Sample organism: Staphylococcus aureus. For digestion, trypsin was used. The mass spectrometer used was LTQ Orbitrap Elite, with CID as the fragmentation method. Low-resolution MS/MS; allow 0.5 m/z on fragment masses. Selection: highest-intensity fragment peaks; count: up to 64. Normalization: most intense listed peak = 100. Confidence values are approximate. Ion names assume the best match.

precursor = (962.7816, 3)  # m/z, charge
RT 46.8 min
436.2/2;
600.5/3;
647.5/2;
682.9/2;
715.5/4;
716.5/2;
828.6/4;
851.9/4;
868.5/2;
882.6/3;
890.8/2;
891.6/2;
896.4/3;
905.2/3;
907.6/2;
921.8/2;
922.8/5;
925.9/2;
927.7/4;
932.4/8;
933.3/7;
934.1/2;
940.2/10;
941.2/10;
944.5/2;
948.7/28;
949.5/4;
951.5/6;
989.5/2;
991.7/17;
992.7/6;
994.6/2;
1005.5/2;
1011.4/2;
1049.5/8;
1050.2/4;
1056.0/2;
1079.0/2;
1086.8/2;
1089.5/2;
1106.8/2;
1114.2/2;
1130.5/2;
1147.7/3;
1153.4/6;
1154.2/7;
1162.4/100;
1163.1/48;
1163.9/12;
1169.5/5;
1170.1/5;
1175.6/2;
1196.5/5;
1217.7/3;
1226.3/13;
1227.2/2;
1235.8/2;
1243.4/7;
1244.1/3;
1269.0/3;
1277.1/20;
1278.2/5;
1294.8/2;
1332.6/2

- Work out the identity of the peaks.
  715.5 (y(6)), 828.6 (y(7)), 991.7 (y(8)), 1106.8 (y(9)), 1235.8 (y(10)), 1226.3 (y(20) 2+), 1277.1 (y(21) 2+), 436.2 (b(3)), 948.7 (b(15) 2+), 989.5 (b(8)-NH3), 932.4 (y(15)-H2O 2+ or y(15)-NH3 2+), 1162.4 (y(19) 2+ or b(9)), 716.5 (y(6) M+1), 992.7 (y(8) M+1)

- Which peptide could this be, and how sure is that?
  {"C[Propionamide]C[Carbamidomethyl]TKPESERMPC[Carbamidomethyl]TEDYLSLILNR": 0.90}